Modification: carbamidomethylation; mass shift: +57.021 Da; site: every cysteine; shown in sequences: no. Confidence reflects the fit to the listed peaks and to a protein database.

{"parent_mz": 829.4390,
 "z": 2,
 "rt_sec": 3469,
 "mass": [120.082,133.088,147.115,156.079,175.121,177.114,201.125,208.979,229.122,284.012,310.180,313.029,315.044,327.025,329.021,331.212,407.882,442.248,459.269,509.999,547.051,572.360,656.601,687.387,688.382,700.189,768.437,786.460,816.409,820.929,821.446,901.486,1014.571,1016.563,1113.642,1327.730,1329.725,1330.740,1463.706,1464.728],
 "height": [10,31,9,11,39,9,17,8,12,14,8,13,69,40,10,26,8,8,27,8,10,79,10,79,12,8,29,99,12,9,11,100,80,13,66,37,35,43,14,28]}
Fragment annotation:
175.121  y1 +R
331.212  y3 +GV
459.269  y4 +Q
572.360  y5 +L
687.387  y6 +D
786.460  y7 +V
901.486  y8 +D
1014.571  y9 +L
1113.642  y10 +V
442.248  y4-NH3
820.929  precursor-NH3++
201.125  internal LD-CO
229.122  internal LD
Rank 1: N[+0.9840]RICVLDVDLQGVR
Match probability: 0.85
Competing matches: NRICVLDVDLQGVR as its M+1 isotope (prob. 0.05)
PTMs: deamidation on N1
Matched intensity: 56%
Bonds covered: 9 of 13
Protein match: Guanylate kinase (GUK1, Q16774)
Position in protein: 95-108
Measured neutral mass: 1656.863 Da

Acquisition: The sample was prepared from Homo sapiens. Spectra were acquired by HCD fragmentation.